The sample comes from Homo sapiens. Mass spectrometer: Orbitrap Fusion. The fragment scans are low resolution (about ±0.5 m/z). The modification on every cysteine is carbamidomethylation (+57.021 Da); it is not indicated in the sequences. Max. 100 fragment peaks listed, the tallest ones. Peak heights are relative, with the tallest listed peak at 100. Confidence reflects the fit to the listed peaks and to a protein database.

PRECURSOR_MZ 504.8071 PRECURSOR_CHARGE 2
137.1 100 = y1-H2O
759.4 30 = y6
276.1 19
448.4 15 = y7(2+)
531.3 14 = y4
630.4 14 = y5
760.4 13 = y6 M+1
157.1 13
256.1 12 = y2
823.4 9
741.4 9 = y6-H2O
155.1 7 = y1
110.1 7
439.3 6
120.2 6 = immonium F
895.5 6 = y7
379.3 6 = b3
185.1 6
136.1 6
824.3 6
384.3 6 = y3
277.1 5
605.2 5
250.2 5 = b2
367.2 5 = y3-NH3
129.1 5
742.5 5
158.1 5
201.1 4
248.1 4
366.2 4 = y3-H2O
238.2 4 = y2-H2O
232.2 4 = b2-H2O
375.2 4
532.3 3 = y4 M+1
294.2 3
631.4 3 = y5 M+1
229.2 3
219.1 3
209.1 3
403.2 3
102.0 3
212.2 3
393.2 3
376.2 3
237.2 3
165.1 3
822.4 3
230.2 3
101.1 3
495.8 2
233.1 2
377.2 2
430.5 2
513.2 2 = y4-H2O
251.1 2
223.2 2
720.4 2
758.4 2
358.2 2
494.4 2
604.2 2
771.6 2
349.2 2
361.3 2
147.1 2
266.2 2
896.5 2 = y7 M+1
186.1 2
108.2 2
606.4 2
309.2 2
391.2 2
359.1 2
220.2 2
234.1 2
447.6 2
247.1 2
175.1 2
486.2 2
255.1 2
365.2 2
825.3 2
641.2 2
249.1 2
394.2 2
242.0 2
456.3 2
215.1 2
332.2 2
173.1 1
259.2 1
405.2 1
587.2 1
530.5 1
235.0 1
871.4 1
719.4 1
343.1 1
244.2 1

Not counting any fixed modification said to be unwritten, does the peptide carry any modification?
Yes. Modification(s): a heavy SILAC label on K2 and a heavy SILAC label on K8.

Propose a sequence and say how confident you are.
- LK(+8.01)EVFQTK(+8.01) (confidence 99%)

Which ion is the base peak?
m/z 137.1 represents y1-H2O, namely the last residue (K), charge 1+ after loss of water.

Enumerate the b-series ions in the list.
b2 and b3.

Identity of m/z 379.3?
The peak at m/z 379.3 is assigned to b3, which represents the first 3 residues (LKE), charge 1+.

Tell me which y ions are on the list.
y1, y2, y3, y4, y5, y6 and y7.